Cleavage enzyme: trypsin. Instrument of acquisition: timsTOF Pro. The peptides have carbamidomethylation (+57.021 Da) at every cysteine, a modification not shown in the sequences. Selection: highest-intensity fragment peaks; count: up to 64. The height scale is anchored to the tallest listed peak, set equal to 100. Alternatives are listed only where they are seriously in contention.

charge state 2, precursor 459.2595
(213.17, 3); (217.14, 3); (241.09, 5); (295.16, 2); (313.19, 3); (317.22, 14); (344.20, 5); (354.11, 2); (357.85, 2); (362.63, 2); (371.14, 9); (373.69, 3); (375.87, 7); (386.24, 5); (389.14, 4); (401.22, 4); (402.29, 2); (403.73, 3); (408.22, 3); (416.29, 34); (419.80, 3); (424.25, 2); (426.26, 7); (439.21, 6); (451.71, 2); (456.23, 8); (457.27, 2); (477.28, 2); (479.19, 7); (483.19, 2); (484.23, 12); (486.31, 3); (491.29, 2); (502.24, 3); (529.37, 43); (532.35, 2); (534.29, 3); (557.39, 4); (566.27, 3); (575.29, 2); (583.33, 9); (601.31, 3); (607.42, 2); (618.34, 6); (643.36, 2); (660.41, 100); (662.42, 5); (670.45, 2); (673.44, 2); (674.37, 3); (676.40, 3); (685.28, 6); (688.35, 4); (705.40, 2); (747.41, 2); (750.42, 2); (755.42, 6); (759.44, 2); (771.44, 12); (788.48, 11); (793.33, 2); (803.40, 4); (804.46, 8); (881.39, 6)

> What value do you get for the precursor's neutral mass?
A neutral mass of 916.504 Da follows from (m/z − 1.00728) × 2.

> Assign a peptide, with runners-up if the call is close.
  EQMLVLGK (prob. 0.98)

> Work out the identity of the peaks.
241.09 b2-NH3, 317.22 y3, 344.20 internal MLV, 371.14 b3-H2O, 389.14 b3, 416.29 y4, 484.23 b4-H2O, 502.24 b4, 529.37 y5, 601.31 b5, 660.41 y6, 771.44 y7-NH3, 788.48 y7